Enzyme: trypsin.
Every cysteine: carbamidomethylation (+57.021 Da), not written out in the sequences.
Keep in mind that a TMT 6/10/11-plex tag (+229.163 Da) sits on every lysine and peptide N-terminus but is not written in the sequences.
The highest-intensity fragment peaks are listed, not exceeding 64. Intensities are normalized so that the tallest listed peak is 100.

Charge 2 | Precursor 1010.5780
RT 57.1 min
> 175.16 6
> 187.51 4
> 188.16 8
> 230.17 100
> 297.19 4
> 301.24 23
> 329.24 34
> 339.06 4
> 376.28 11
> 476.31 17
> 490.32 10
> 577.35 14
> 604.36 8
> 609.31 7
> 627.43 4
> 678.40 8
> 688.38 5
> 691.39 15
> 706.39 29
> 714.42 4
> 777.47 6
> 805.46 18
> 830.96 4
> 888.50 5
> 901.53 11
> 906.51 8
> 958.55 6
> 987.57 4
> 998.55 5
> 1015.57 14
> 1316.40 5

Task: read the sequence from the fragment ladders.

Precursor record: m/z 1010.5780 | charge 2+ | neutral mass 2019.141 Da.

The y series is read from the C-terminus and starts from water plus a proton (19.018):
y1 376.28: +357.26 = K(+229.16)
y2 490.32: +114.04 = N
y3 604.36: +114.04 = N
y4 691.39: +87.03 = S
y6 901.53: +210.14 = tentatively L/I + P, order unknown
y7 958.55: +57.02 = G
y8 1015.57: +57.02 = G
From the end of the y ladder to the whole peptide (MH+): 1004.58 = an unread stretch

Take a proton (1.007) as the start and read the b series from the N-terminus:
b1 329.24: +328.23 = V with the terminal +229.16
b2 476.31: +147.07 = F
b3 577.35: +101.04 = T
b4 706.39: +129.04 = E
b5 805.46: +99.07 = V
b6 906.51: +101.05 = T

Between the cleavages of b 906.51 and y 1015.57, by the precursor mass: 99.08 = V

Combined: VFTEVTVGG[210.14 Da]SNNK. These steps give only the mass of each gap.

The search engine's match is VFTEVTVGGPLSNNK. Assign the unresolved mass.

210.14 = PL (calculated 210.137)
Whole peptide: calculated 2019.141 Da, measured 2019.141.

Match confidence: near certain
Peak identities:
230.17  tag ion
301.24  a1
329.24  b1
376.28  y1
476.31  b2
490.32  y2
577.35  b3
604.36  y3
678.40  a4
688.38  b4-H2O
691.39  y4
706.39  b4
777.47  a5
805.46  b5
888.50  b6-H2O
901.53  y6
906.51  b6
958.55  y7
987.57  b7-H2O
998.55  y8-NH3
1015.57  y8